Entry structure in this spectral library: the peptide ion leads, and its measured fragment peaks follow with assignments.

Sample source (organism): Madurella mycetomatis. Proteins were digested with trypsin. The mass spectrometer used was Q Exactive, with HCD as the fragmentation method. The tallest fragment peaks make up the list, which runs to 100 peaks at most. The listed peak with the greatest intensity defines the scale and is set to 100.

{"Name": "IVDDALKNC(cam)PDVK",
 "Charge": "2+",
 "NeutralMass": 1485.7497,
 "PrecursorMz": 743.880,
 "peak_mz": [147.113,175.120,185.165,200.103,213.160,228.137,231.061,234.124,239.172,244.165,246.180,254.150,255.147,302.098,330.131,341.181,373.119,401.165,415.183,437.111,458.261,514.250,615.249,618.292,622.111,714.326,732.338,789.234,818.360,860.431,973.517,1205.498,1274.638],
 "h": [48.7,21.6,100.0,13.4,21.5,14.5,28.3,53.6,14.6,22.6,82.4,25.4,31.1,50.1,28.6,23.6,27.4,20.8,22.1,18.4,47.3,26.7,27.0,22.1,22.5,26.0,61.9,22.9,22.7,49.0,27.0,23.4,26.8],
 "label": ["y1","","a2","","b2","","int(DD)","","","","y2","","","int(DDA)","int(VDD)","","int(C(cam)PD)","int(VDDA)","int(DDAL)","","y4","b5","","y5","","y6-H2O","y6","","","y7","y8","",""]}
ID confidence: very strong